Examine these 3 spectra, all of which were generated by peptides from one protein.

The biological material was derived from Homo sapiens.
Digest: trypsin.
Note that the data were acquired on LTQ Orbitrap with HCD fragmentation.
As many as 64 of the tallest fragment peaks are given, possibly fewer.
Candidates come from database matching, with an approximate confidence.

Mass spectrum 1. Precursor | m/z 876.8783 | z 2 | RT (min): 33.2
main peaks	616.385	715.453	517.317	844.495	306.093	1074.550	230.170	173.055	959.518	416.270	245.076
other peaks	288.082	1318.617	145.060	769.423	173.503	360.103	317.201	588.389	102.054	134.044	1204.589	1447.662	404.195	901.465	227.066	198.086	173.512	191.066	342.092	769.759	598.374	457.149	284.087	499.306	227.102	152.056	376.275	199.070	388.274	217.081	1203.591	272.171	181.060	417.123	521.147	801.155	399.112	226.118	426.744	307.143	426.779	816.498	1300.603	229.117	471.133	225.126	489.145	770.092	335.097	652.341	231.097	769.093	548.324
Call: [TMT6plex]-SVTVVEDDEDEDGD, 99%
Peak assignments: imm. E (102.054) | y1 (134.044) | y2-H2O (173.055) | y2 (191.066) | internal ED-CO (217.081) | internal ED-H2O (227.066) | internal VE (229.117) | intact tag (230.170) | internal ED (245.076) | y3-H2O (288.082) | y3 (306.093) | b1 (317.201) | internal EDD-H2O (342.092) | internal EDD (360.103) | a2 (388.274) | b2 (416.270) | y4-H2O (417.123) | internal EDDE (489.145) | b3-H2O (499.306) | b3 (517.317) | a4 (588.389) | b4-H2O (598.374) | b4 (616.385) | b5 (715.453) | a6 (816.498) | b6 (844.495) | b7 (959.518) | b8 (1074.550) | b9 (1203.591) | b10-H2O (1300.603) | b10 (1318.617) | b11 (1447.662)

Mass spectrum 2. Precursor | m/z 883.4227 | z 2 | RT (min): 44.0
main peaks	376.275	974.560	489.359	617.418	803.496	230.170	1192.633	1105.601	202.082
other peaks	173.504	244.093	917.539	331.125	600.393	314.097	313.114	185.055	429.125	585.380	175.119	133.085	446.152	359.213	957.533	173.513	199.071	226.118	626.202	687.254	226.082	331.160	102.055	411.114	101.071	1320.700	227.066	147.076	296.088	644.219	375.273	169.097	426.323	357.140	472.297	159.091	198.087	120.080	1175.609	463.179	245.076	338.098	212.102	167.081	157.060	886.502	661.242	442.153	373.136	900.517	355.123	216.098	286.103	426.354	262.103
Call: SNEDQSMGNWQIK[TMT6plex], 99%
Peak assignments: imm. Q (101.071) | imm. E (102.055) | imm. W (159.091) | b2-NH3 (185.055) | internal QS-H2O (198.087) | b2 (202.082) | internal QS (216.098) | internal NE-H2O (226.082) | internal ED-H2O (227.066) | intact tag (230.170) | internal NE (244.093) | internal ED (245.076) | b3-H2O (313.114) | b3-NH3 (314.097) | b3 (331.125) | internal EDQ-H2O (355.123) | internal EDQ (373.136) | y1 (376.275) | b4-NH3 (429.125) | b4 (446.152) | y2 (489.359) | y3-NH3 (600.393) | y3 (617.418) | b6-NH3 (644.219) | b6 (661.242) | y4 (803.496) | y5-NH3 (900.517) | y5 (917.539) | y6-NH3 (957.533) | y6 (974.560) | y7 (1105.601) | y8-NH3 (1175.609) | y8 (1192.633) | y9 (1320.700)

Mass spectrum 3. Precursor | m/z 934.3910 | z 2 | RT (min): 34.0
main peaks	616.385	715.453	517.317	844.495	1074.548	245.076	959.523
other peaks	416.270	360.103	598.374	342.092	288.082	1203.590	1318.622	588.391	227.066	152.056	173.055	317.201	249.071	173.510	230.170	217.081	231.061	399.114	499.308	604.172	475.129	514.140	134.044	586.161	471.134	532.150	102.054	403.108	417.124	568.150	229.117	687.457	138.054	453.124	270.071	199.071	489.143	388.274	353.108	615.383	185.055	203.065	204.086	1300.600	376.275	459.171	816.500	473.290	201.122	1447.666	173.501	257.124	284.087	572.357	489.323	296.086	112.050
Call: [TMT6plex]-SVTVVEDDEDEDGDD, 99%
Peak assignments: imm. E (102.054) | y1 (134.044) | internal DG (173.055) | internal VT (201.122) | internal ED-CO (217.081) | internal ED-H2O (227.066) | internal VE (229.117) | intact tag (230.170) | y2-H2O (231.061) | internal ED (245.076) | y2 (249.071) | y3-H2O (288.082) | b1 (317.201) | internal EDD-H2O (342.092) | internal EDD (360.103) | a2 (388.274) | y4-H2O (403.108) | b2 (416.270) | internal DEDG (417.124) | internal VEDD (459.171) | internal DDED (475.129) | internal EDDE (489.143) | a3 (489.323) | b3-H2O (499.308) | b3 (517.317) | y5-H2O (532.150) | a4 (588.391) | b4-H2O (598.374) | b4 (616.385) | a5 (687.457) | b5 (715.453) | a6 (816.500) | b6 (844.495) | b7 (959.523) | b8 (1074.548) | b9 (1203.590) | b10-H2O (1300.600) | b10 (1318.622) | b11 (1447.666)

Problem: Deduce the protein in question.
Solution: Prelamin-A/C (LMNA, P02545).

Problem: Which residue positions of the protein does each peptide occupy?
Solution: SNEDQSMGNWQIK (458-470), SVTVVEDDEDEDGD (546-559), SVTVVEDDEDEDGDD (546-560).

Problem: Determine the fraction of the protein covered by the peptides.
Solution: covered=28; length=664 residues; coverage=4%